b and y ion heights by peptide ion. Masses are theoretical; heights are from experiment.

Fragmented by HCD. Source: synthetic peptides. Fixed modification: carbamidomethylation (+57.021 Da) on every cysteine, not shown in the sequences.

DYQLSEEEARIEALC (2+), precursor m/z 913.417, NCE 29
179.048[100] (y1);
279.098[27] (b2);
292.133[47] (y2);
363.170[8] (y3);
407.156[65] (b3);
492.212[3] (y4);
520.240[16] (b4);
605.296[2] (y5);
607.272[5] (b5);
611.273[9] (b10²⁺);
667.815[2] (b11²⁺);
710.343[1] (y12²⁺);
732.336[4] (b12²⁺);
736.315[1] (b6);
761.397[14] (y6);
767.855[4] (b13²⁺);
774.372[1] (y13²⁺);
824.397[1] (b14²⁺);
832.435[15] (y7);
865.357[2] (b7);
961.477[14] (y8);
994.400[1] (b8);
1065.437[1] (b9);
1090.520[18] (y9);
1219.562[18] (y10);
1221.538[11] (b10);
1306.594[58] (y11);
1334.622[7] (b11);
1419.678[25] (y12);
1463.665[22] (b12);
1534.702[21] (b13);
1547.737[2] (y13);
1647.786[12] (b14)

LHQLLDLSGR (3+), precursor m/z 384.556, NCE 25
160.090[2] (y3²⁺);
175.119[8] (y1);
190.108[1] (b3²⁺);
216.632[5] (y4²⁺);
232.140[21] (y2);
246.650[1] (b4²⁺);
251.150[28] (b2);
274.145[1] (y5²⁺);
303.192[1] (b5²⁺);
319.172[100] (y3);
330.687[1] (y6²⁺);
360.706[3] (b6²⁺);
379.209[57] (b3);
432.257[50] (y4);
460.764[1] (b8²⁺);
492.293[67] (b4);
519.788[1] (y9²⁺);
547.283[88] (y5);
605.377[9] (b5);
660.367[2] (y6);
720.404[27] (b6);
773.452[1] (y7);
833.488[1] (b7)

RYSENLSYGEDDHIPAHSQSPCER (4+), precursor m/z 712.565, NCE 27
175.119[23] (y1);
425.706[20] (b7²⁺);
473.558[32] (y12³⁺);
511.900[29] (y13³⁺);
536.246[19] (b4);
550.243[35] (y14³⁺);
561.245[41] (y4);
584.762[41] (y10²⁺);
593.257[17] (y15³⁺);
612.264[26] (y16³⁺);
641.304[40] (y11²⁺);
648.277[64] (y5);
650.289[91] (b5);
662.298[36] (b17³⁺);
666.618[32] (y17³⁺);
691.308[57] (b18³⁺);
695.629[28] (y18³⁺);
733.995[25] (b19³⁺);
763.373[69] (b6);
776.336[22] (y6);
824.860[68] (y14²⁺);
850.405[99] (b7);
863.368[47] (y7);
917.892[100] (y16²⁺);
924.413[61] (b16²⁺);
999.424[64] (y17²⁺);
1000.427[52] (y8);
1042.940[22] (y18²⁺);
1168.516[49] (y10)

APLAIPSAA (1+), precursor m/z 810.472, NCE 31
161.092[1] (y2);
169.097[5] (b2);
248.124[3] (y3);
282.181[44] (b3);
345.177[44] (y4);
353.218[100] (b4);
458.261[8] (y5);
466.302[33] (b5);
563.355[1] (b6);
650.387[1] (b7);
721.424[2] (b8)

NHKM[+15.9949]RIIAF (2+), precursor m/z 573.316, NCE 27
166.086[22] (y1);
237.123[16] (y2);
252.109[77] (b2);
398.716[32] (b6²⁺);
455.258[100] (b7²⁺);
490.777[83] (b8²⁺);
516.295[40] (y8²⁺);
766.428[33] (y6);
796.425[14] (b6);
894.523[65] (y7)

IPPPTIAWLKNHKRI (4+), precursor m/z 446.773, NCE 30
132.102[12] (y1);
211.144[15] (b2);
277.182[2] (y4²⁺);
288.203[3] (y2);
334.204[6] (y5²⁺);
365.558[4] (y8³⁺);
398.251[17] (y6²⁺);
416.298[6] (y3);
454.793[27] (y7²⁺);
492.965[31] (y12³⁺);
506.297[19] (b5);
525.316[100] (y13³⁺);
547.833[41] (y8²⁺);
553.357[9] (y4);
557.667[22] (y14³⁺);
583.351[39] (y9²⁺);
619.381[3] (b6);
639.893[9] (y10²⁺);
667.400[16] (y5);
690.417[15] (y11²⁺);
690.419[15] (b7);
738.944[41] (y12²⁺);
787.470[12] (y13²⁺);
795.495[11] (y6);
908.579[4] (y7)

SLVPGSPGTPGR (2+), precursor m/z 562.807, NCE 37
175.119[3] (y1);
201.123[58] (b2);
232.140[1] (y2);
292.661[14] (y6²⁺);
300.192[4] (b3);
329.193[10] (y3);
336.177[5] (y7²⁺);
413.214[27] (y9²⁺);
430.241[5] (y4);
462.749[2] (y10²⁺);
487.262[9] (y5);
541.298[1] (b6);
584.315[49] (y6);
671.347[12] (y7);
728.369[29] (y8);
796.420[1] (b9);
825.421[100] (y9);
924.490[3] (y10)

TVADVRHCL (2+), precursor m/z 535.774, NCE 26
201.123[56] (b2);
292.133[13] (y2);
429.191[7] (y3);
435.716[45] (y7²⁺);
470.227[15] (b8²⁺);
485.250[9] (y8²⁺);
585.293[8] (y4);
684.361[28] (y5);
779.416[16] (b7);
799.388[19] (y6);
870.425[100] (y7)

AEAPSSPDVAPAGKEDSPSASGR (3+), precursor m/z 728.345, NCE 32
175.119[2] (y1);
201.087[91] (b2);
232.140[1] (y2);
272.124[31] (b3);
287.651[4] (y6²⁺);
319.172[2] (y3);
331.167[1] (y7²⁺);
369.177[2] (b4);
390.210[1] (y4);
456.209[1] (b5);
477.242[3] (y5);
517.249[3] (y10²⁺);
543.241[3] (b6);
545.760[6] (y11²⁺);
574.294[20] (y6);
581.278[3] (y12²⁺);
629.805[71] (y13²⁺);
661.326[34] (y7);
665.323[33] (y14²⁺);
714.857[18] (y15²⁺);
772.371[9] (y16²⁺);
776.353[15] (y8);
820.897[100] (y17²⁺);
864.413[40] (y18²⁺);
905.396[19] (y9);
907.929[42] (y19²⁺);
925.426[1] (b10);
956.456[69] (y20²⁺);
991.974[19] (y21²⁺);
1033.491[3] (y10);
1090.512[9] (y11);
1161.549[5] (y12);
1258.602[53] (y13);
1329.639[15] (y14);
1428.708[3] (y15);
1543.735[1] (y16);
1640.787[2] (y17)

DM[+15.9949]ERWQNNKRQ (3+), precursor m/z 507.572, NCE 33
147.076[93] (y1);
216.140[4] (y3²⁺);
263.070[18] (b2);
273.161[14] (y4²⁺);
274.610[2] (b4²⁺);
303.178[32] (y2);
330.183[13] (y5²⁺);
367.650[3] (b5²⁺);
394.212[7] (y6²⁺);
431.272[29] (y3);
431.679[5] (b6²⁺);
545.315[40] (y4);
548.213[7] (b4);
565.302[38] (y8²⁺);
629.824[100] (y9²⁺);
659.358[54] (y5);
687.820[7] (b10²⁺);
703.341[7] (y10²⁺);
734.293[14] (b5);
787.417[10] (y6);
862.351[8] (b6);
973.496[4] (y7);
976.394[4] (b7)